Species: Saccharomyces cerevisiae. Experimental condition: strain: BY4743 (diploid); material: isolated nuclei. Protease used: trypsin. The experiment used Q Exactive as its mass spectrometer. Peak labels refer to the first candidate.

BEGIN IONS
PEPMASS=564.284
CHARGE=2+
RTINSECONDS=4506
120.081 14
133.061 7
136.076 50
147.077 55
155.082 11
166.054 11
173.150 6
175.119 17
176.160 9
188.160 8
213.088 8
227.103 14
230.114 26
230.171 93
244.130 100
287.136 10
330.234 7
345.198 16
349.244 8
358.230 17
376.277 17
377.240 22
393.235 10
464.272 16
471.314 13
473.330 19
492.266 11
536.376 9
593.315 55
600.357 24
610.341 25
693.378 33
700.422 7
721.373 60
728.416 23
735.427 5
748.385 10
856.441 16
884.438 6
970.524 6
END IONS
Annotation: 147.077 -> y1; 244.130 -> y2; 377.240 -> b1; 464.272 -> b2; 593.315 -> b3; 721.373 -> b4; 884.438 -> b5; 227.103 -> y2-17; 349.244 -> a1; 693.378 -> a4; 856.441 -> a5; 120.081 -> immonium F; 136.076 -> immonium Y; 230.171 -> tag ion
Proposed sequence: [+229.1629]-FSEQYPQ (99%)
Formula: C49[13C]4H75N10[15N]O16
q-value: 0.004
Species: Saccharomyces cerevisiae